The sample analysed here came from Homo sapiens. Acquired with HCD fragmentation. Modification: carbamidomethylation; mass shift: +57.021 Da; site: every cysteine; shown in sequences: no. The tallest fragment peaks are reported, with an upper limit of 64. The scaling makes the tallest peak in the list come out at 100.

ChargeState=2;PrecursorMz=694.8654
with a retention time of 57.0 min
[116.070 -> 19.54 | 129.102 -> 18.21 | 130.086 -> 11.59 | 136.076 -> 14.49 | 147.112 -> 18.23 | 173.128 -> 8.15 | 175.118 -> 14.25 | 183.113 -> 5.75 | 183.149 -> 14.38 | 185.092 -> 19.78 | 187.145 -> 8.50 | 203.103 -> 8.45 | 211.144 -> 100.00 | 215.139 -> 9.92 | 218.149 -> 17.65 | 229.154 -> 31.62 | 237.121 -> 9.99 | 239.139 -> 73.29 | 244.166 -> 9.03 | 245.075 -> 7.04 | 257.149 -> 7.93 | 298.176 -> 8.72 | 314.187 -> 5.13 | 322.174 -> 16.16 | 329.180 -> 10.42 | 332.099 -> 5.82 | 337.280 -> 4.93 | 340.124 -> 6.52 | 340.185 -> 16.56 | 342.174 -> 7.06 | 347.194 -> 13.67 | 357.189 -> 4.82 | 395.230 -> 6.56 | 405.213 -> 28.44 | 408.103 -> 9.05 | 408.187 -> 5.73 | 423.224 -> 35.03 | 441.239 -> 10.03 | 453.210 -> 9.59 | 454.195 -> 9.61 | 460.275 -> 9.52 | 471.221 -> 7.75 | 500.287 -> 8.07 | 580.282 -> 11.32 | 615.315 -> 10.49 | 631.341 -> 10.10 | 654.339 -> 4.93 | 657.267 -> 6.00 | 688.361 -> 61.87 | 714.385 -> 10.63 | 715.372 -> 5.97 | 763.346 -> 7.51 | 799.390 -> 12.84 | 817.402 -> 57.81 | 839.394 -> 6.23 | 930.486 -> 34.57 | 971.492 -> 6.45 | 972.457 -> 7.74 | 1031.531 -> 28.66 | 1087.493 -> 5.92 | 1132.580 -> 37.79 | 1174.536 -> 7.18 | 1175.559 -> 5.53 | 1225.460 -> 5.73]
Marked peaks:
| m/z | ion |
|---|---|
| 147.112 | y1 |
| 218.149 | y2 |
| 347.194 | y3 |
| 460.275 | y4 |
| 631.341 | y6 |
| 688.361 | y7 |
| 817.402 | y8 |
| 930.486 | y9 |
| 1031.531 | y10 |
| 1132.580 | y11 |
| 257.149 | b2 |
| 129.102 | y1-H2O |
| 130.086 | y1-NH3 |
| 329.180 | y3-H2O |
| 799.390 | y8-H2O |
| 239.139 | b2-H2O |
| 340.185 | b3-H2O |
| 116.070 | a1 |
| 229.154 | a2 |
| 185.092 | internal-TT-H2O |
| 187.145 | internal-LT-CO |
| 203.103 | internal-TT |
| 215.139 | internal-LT |
| 342.174 | internal-GGNL |
Interpretation: [Acetyl]-TLTTLEGGNLEAK
Probability correct: 99%
Modifications: acetylation on the N-terminus | Calculated mass: 1387.7195 Da | Backbone bonds with an ion: 10 of 12 | Species: Homo sapiens | Observed mass: 1387.716 Da | Order not shown by the fragments: T1-L2, G8-N9